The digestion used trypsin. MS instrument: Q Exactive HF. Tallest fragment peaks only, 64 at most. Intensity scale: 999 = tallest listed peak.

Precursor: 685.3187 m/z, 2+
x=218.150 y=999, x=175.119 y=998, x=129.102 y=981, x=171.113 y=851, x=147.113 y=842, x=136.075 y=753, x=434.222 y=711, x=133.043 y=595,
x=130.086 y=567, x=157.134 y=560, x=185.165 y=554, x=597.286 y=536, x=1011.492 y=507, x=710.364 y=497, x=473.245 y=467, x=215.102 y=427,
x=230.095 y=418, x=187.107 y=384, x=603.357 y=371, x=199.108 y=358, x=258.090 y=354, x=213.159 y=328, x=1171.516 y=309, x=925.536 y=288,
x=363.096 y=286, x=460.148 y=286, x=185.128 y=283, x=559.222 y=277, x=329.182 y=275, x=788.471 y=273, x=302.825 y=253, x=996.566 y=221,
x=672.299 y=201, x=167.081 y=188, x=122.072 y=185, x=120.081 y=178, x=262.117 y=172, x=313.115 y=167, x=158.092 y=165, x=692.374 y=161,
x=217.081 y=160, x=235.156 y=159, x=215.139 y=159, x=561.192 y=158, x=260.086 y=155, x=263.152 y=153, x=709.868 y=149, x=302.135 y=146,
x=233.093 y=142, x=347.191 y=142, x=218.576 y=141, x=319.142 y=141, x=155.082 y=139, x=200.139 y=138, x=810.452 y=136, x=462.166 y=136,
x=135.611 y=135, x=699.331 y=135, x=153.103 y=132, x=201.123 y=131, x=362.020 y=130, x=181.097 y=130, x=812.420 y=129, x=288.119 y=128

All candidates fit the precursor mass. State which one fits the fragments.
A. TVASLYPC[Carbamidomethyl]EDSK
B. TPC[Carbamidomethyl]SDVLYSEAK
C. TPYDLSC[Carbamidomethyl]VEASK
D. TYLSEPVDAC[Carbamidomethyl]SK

B fits best.

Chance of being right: 99%
Annotation:
y_2: 218.15
y_1-H2O: 129.10
a_2: 171.11
y_1: 147.11
imm Y: 136.08
y_4: 434.22
imm C(cam): 133.04
y_1-NH3: 130.09
y_5: 597.29
y_9: 1011.49
y_6: 710.36
b_2: 199.11
y_10: 1171.52
internal C[Carbamidomethyl]SD: 363.10
internal PC[Carbamidomethyl]SD: 460.15
y_3-H2O: 329.18
internal PC[Carbamidomethyl]SDVL: 672.30
y_6-H2O: 692.37
b_5: 561.19
internal SDV: 302.14
y_3: 347.19
y_2-H2O: 200.14
internal C[Carbamidomethyl]SDV: 462.17
y_2-NH3: 201.12
b_2-H2O: 181.10
internal SEA: 288.12
Apparently also in the isolation window: LADGSVAESTQAHGKPALFR, 3+, precursor 685.69. Ions: y_1 175.12, b_2 185.13, y_5 603.36, y_7 788.47, y_8 925.54, y_9 996.57